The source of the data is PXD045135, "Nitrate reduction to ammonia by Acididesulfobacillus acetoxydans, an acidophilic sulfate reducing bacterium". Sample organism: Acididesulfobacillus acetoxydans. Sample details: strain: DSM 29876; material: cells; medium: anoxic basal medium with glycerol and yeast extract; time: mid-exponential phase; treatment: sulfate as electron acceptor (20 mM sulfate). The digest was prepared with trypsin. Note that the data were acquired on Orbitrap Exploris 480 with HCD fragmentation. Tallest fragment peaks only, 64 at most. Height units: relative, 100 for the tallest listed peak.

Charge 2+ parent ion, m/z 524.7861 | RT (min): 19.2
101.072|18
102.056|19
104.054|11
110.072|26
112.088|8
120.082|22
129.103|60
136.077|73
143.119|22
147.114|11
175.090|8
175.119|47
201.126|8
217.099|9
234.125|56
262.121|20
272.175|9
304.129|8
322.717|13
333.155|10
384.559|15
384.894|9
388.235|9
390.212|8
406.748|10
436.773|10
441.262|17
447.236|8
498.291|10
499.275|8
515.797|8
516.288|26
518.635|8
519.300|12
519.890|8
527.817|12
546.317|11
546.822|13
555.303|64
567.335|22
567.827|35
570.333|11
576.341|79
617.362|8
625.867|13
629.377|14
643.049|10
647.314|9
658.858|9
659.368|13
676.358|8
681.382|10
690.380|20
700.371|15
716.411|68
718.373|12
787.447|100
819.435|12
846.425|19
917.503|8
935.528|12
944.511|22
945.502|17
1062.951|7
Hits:
#1 NFASLQNVR, 0.99
Modifications: none
Formula: C45H73N15O14
Theoretical neutral mass: 1047.5461 Da
Error: +11.0 ppm
Intensity explained: 32%
Cleavages seen: 6 of 8
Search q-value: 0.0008
Protein match: Transcription termination/antitermination protein NusA (nusA, A0A8S0X0F1)
Location: 38-46
Protein's organism: Acididesulfobacillus acetoxydans
Neutral mass: 1047.558 Da
Residues the ladder does not order: N1-F2, N7-V8
Ions assigned: 787.447 y7 | 716.411 y6 | 234.125 a2 | 175.119 y1 | 516.288 y4 | 120.082 immonium F | 262.121 b2 | 101.072 immonium Q | 629.377 y5 | 333.155 b3 | 388.235 y3 | 917.503 y8-NH3 | 499.275 y4-NH3 | 112.088 immonium R-NH3
Probably mixed in: RVGGANYQVPIEVRPERR, 4+, precursor 524.79. Ions: 441.262 b5 | 555.303 b6 | 718.373 b7 | 846.425 b8 | 945.502 b9